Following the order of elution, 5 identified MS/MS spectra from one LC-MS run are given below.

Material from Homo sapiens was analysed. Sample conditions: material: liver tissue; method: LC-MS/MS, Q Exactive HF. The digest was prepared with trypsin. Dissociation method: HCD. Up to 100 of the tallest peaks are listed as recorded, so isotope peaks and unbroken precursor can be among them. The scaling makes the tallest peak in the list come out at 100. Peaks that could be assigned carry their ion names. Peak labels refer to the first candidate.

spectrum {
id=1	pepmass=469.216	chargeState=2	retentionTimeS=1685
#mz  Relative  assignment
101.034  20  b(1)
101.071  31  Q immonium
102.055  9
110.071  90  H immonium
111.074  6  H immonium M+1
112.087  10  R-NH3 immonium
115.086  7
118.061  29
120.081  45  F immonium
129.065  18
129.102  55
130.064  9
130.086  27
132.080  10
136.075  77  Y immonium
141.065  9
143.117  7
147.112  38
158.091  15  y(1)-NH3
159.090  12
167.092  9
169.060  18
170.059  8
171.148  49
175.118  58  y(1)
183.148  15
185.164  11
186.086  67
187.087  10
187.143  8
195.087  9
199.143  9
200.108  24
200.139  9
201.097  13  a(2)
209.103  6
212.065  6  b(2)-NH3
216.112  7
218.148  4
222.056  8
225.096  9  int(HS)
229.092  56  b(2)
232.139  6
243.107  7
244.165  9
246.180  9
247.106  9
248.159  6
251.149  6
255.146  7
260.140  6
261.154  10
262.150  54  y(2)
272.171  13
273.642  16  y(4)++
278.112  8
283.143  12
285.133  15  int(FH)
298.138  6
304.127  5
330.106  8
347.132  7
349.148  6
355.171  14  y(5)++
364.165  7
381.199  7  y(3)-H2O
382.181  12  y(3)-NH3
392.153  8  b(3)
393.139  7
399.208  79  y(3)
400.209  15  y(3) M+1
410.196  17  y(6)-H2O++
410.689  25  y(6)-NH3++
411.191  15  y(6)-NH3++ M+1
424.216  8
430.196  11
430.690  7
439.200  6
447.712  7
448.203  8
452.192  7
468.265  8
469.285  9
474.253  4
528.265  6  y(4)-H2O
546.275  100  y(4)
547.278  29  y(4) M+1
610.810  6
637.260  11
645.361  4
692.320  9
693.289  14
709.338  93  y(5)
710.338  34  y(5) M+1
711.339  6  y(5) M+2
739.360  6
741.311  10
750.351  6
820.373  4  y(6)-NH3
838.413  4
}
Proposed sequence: (carb)-GQYFHSR
Match confidence: confident
Mods: carbamylation on the N-terminus | Elemental formula: C41H56N14O12 | Explained intensity: 55%

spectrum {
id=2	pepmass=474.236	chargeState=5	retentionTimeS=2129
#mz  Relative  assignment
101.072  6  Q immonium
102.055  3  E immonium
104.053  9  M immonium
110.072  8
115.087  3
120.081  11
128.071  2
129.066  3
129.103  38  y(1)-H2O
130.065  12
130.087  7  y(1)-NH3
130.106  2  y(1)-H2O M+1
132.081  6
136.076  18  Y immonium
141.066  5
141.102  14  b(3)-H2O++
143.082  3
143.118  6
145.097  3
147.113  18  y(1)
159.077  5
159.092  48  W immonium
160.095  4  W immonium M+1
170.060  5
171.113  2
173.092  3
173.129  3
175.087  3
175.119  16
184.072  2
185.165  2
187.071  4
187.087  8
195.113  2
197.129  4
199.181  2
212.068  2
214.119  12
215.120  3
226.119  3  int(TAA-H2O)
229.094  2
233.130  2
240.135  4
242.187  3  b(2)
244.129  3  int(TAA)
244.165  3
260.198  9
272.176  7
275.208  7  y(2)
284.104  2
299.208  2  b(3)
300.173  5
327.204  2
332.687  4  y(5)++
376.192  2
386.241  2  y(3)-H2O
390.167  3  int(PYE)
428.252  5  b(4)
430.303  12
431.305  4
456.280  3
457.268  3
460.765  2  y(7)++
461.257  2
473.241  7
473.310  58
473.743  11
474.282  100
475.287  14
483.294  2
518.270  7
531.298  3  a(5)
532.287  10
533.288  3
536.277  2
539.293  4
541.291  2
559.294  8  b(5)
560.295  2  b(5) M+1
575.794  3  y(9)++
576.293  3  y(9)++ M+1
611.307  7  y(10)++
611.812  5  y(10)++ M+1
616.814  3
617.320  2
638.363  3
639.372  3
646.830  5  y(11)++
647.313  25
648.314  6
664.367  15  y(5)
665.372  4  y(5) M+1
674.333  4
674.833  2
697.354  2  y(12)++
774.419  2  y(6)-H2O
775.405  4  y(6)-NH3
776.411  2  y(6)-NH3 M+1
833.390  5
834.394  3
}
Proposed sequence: KLGEMWNNTAADDKQPYEKK picked at isotope +1
Match confidence: fairly confident
Mods: none | Elemental formula: C103H160N28O34S | Explained intensity: 36%

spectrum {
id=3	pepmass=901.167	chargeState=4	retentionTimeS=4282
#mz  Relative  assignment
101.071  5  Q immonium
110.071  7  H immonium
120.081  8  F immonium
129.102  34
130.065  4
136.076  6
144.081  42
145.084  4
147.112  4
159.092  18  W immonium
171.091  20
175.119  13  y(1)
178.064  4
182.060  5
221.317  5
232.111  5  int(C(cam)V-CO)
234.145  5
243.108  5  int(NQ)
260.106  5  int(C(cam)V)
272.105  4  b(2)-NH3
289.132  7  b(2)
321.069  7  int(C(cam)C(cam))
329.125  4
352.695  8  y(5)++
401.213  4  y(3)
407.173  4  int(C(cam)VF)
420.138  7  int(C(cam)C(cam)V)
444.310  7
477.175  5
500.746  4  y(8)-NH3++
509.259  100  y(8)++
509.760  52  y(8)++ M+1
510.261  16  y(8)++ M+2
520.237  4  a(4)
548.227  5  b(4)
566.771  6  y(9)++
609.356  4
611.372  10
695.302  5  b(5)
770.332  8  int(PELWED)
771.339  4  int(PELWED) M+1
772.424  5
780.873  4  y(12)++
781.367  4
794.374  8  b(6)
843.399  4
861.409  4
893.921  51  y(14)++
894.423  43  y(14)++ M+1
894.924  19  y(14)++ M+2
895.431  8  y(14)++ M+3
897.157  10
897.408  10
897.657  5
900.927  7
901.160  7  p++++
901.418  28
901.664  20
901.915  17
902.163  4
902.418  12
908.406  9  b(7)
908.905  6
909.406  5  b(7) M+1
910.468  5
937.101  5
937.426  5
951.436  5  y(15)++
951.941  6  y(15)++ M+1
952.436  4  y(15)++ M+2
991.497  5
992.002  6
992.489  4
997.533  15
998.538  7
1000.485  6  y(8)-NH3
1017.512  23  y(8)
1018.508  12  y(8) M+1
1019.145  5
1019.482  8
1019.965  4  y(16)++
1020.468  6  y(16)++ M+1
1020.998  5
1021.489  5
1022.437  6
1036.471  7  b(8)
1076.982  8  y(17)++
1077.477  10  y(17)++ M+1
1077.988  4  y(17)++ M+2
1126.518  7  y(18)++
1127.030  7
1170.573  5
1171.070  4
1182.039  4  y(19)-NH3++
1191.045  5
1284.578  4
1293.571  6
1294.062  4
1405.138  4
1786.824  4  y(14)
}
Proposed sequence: KC(cam)C(cam)VFVNQWQVNHDPELWEDPSEFRPER
Match confidence: confident
Mods: carbamidomethylation on C2 and carbamidomethylation on C3 | Elemental formula: C159H229N45O48S2 | Explained intensity: 58%

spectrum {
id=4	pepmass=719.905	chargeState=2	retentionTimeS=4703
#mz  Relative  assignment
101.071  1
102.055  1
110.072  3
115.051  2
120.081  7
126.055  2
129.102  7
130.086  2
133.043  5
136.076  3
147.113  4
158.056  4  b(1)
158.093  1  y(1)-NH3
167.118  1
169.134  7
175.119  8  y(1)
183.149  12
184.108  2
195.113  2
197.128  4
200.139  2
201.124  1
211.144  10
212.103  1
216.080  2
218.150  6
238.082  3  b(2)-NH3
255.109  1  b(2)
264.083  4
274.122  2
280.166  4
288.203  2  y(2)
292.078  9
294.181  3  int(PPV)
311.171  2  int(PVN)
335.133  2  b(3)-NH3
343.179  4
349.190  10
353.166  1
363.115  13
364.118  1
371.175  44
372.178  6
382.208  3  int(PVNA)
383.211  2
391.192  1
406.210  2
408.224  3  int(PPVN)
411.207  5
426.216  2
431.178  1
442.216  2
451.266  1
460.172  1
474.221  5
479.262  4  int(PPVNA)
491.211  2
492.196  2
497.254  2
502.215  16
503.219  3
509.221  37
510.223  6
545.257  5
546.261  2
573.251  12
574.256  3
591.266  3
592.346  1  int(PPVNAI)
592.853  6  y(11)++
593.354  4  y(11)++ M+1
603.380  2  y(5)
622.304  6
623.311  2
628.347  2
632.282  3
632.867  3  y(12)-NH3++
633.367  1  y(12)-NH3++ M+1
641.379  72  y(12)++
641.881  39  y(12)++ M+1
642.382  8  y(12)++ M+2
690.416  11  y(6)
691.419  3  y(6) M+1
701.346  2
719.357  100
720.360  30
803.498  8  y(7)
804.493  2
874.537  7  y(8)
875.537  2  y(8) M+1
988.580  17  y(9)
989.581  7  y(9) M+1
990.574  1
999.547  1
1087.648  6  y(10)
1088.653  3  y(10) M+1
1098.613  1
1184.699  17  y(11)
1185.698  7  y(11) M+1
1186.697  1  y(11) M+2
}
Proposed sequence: (carb)-NPPVNAISTTLLR
Match confidence: confident
Mods: carbamylation on the N-terminus | Elemental formula: C62H107N19O20 | Explained intensity: 37%

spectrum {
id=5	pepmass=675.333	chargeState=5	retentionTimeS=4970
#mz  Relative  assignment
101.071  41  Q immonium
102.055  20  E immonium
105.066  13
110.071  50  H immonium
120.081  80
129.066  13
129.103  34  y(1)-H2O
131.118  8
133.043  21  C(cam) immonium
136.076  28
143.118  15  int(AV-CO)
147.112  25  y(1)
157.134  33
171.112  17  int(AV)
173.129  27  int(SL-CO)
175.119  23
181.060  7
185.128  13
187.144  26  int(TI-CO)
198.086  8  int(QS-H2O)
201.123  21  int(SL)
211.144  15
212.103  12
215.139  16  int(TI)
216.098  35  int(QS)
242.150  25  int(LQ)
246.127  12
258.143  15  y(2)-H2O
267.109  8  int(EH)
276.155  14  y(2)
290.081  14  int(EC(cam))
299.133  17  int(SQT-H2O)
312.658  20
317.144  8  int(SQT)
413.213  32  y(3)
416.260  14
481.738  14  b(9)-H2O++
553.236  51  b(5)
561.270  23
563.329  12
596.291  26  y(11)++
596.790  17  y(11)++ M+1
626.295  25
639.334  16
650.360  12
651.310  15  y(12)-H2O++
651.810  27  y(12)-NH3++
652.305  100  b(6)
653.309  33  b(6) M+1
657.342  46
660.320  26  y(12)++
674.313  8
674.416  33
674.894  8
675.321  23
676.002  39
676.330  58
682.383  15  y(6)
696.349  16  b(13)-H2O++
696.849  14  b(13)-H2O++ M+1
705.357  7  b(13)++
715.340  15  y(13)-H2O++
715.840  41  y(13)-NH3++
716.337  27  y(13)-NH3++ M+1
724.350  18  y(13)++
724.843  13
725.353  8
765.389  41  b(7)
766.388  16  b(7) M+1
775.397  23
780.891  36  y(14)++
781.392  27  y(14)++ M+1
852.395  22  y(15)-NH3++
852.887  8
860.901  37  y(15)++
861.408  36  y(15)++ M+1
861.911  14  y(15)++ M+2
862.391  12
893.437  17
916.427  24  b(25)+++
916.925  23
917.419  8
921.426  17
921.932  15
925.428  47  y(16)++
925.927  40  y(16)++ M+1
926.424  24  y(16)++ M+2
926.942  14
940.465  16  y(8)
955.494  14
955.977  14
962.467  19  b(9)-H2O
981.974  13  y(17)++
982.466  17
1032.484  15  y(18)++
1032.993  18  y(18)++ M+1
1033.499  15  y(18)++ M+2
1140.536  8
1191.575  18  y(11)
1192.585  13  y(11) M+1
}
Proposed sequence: SEHQAVLQSLSQTIEC(cam)LQQGGHEEGLVHEK picked at isotope +1
Match confidence: fairly confident
Mods: carbamidomethylation on C16 | Elemental formula: C141H227N43O51S | Explained intensity: 64%